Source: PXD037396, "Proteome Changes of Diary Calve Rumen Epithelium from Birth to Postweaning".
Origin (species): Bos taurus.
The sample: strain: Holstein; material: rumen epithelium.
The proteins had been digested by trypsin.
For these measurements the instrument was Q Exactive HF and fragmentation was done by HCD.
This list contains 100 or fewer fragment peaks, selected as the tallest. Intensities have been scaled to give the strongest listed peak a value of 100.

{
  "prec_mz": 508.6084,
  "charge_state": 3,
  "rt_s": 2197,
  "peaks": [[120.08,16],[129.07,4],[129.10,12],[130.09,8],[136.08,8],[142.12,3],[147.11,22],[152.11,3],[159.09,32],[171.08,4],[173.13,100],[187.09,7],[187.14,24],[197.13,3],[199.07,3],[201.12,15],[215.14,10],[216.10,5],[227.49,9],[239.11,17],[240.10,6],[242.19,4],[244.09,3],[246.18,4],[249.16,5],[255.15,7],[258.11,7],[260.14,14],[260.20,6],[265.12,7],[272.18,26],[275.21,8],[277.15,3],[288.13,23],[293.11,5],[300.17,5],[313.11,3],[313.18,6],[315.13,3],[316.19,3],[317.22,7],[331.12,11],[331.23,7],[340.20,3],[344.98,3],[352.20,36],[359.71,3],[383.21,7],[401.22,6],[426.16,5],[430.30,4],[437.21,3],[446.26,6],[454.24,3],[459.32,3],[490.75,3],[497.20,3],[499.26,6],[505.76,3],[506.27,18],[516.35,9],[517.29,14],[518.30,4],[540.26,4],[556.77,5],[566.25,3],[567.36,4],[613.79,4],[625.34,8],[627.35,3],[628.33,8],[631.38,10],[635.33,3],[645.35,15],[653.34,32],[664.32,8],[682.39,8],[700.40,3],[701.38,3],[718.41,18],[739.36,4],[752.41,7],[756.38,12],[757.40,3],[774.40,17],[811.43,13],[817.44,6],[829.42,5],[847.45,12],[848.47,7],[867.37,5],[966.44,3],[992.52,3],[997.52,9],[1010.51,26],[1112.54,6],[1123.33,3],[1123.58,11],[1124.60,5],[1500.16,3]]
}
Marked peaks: y1 (147.11), y2 (275.21), y4 (459.32), y5 (516.35), y6 (631.38), y6++ (316.19), y7 (718.41), y7++ (359.71), y8 (847.45), y9 (1010.51), y9++ (505.76), y10 (1123.58), b2 (215.14), b3 (401.22), y1-H2O (129.10), y1-NH3 (130.09), y7-H2O (700.40), y7-NH3 (701.38), y9-H2O (992.52), b2-H2O (197.13), b3-H2O (383.21), a2 (187.14), int(N[Deamidated]GA) (244.09), int(SN[Deamidated]GA) (331.12), Imm-Y (136.08), Imm-W (159.09)
Match: ITWIYESN[Deamidated]GALKK 99%
PTMs: deamidation on N8; Monoisotopic mass: 1522.8031 Da; Matched intensity: 28%; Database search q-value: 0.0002; Protein match: Protein-glutamine gamma-glutamyltransferase E (TGM3, A6QP57); Observed mass: 1522.803 Da; Residues whose order the peaks leave open: I1-T2, A10-L11